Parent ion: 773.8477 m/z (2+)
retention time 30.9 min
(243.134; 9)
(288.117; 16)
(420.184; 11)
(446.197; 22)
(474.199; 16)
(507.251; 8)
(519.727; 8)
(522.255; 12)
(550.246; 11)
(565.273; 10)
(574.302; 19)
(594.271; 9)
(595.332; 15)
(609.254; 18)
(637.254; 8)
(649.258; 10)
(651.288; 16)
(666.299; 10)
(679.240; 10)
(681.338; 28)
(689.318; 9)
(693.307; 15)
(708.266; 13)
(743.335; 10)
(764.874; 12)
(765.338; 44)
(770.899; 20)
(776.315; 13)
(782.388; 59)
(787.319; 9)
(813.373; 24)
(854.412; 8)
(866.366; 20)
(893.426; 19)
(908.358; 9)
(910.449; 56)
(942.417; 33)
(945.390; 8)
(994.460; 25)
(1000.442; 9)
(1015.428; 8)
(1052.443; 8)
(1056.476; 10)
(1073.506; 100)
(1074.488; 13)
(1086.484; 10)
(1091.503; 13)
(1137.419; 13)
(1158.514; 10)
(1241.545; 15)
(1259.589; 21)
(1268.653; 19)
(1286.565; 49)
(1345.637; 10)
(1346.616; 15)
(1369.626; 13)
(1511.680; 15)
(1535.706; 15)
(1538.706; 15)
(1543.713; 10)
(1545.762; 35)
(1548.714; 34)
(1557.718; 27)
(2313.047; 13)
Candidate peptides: {"AESWYQTKYEEL": 0.99}
Calculated mass: 1545.6987 Da; Precursor mass error: -11.6 ppm; Matched intensity: 42%; Backbone bonds with an ion: 8 of 11; Neutral mass: 1545.681 Da; Order not fixed by the main ion series: A1-E2, Y9-E10, E11-L12
Ion assignments: {"681.338": "y5", "782.388": "y6", "910.449": "y7", "1073.506": "y8", "1259.589": "y9", "1346.616": "y10", "288.117": "b3", "474.199": "b4", "637.254": "b5", "866.366": "b7", "994.460": "b8", "1286.565": "b10", "243.134": "y2-18", "893.426": "y7-17", "1056.476": "y8-17", "446.197": "a4", "522.255": "int(TKYE)", "550.246": "int(KYEE)"}

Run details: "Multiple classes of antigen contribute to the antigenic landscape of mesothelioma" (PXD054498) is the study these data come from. The sample originates from Homo sapiens. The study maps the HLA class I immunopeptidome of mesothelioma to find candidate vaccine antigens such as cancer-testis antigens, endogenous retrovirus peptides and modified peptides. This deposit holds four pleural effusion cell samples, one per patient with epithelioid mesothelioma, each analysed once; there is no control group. Recorded for this sample: material: pleural effusion cells; clinical group: epithelioid malignant pleural mesothelioma; extract: HLA class I peptides (W6/32 immunoprecipitation). Note that the peptides were measured with no protease digestion. The mass spectrometer used for acquisition was Bruker Daltonics timsTOF series.